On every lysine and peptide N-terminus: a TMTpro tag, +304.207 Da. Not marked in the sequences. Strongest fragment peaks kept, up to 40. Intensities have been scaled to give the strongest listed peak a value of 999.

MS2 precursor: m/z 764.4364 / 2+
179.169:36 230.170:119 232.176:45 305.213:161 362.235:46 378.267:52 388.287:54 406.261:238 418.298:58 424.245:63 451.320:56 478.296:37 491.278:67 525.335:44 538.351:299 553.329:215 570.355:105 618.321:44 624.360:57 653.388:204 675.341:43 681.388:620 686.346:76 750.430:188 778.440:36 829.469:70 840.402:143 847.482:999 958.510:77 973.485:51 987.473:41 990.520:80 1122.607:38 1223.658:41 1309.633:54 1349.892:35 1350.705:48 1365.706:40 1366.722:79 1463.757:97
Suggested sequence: TFQPPDSK (confident)
Modifications: only the fixed ones; Precursor mass error: -0.5 ppm; Bonds covered: 6 of 7
Assignments: y1 +K at 451.32 | y2 +S at 538.35 | y4 +PD at 750.43 | y5 +P at 847.48 | y5^2 at 424.25 | y7 +FQ at 1122.61 | b1 +T at 406.26 | b2 +F at 553.33 | b3 +Q at 681.39 | b4 +P at 778.44 | b6 +PD at 990.52 | y5-H2O at 829.47 | y6-NH3 at 958.51 | b6-NH3 at 973.49 | a1 at 378.27 | a2 at 525.34 | whole tag at 305.21

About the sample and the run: Taxonomy: Mus musculus. Protease: trypsin. Note that the instrument was Orbitrap Fusion Lumos.